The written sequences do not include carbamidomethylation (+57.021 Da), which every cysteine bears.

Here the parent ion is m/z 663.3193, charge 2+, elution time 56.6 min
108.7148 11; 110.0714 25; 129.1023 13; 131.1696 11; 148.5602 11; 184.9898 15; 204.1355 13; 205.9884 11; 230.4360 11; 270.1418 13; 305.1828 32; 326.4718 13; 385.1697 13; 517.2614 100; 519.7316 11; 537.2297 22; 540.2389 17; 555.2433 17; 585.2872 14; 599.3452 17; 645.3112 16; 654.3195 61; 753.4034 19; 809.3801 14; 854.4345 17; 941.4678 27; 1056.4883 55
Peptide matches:
- [Formyl]-QLDSTVHPDTGK [very likely]
Elemental formula: C55H88N16O22
Calculated mass: 1324.6259 Da
Precursor mass error: -1.4 ppm
Intensity explained: 72%
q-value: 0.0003
Protein: Sideroflexin FSF1 (FSF1, Q12029)
Residues: 72-83
Organism: Saccharomyces cerevisiae
Neutral mass: 1324.624 Da
Stretches of unproven order: P8-D9, G11-K12
Peaks accounted for: y2 = 204.1355, y3 = 305.1828, y5 = 517.2614, y6 = 654.3195, y7 = 753.4034, y8 = 854.4345, y9 = 941.4678, y10 = 1056.4883, y11++ = 585.2872, b2 = 270.1418, b3 = 385.1697, b7 = 809.3801, y1-H2O = 129.1023, b5-H2O = 555.2433, immonium H = 110.0714

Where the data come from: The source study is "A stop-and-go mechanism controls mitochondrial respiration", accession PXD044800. Species: Saccharomyces cerevisiae. The study asks how assembly of respiratory complex IV and ATP synthase (complex V) is coordinated in yeast mitochondria, identifying the protein Mra1 as a brake on complex IV assembly. Mitochondria from wild-type and knockout yeast were analysed by complexome profiling (blue-native gel slices) and by differential label-free proteomics of triplicate mitochondrial preparations. The sample: material: mitochondria. Digest: trypsin. Note that the instrument was Orbitrap Exploris 480.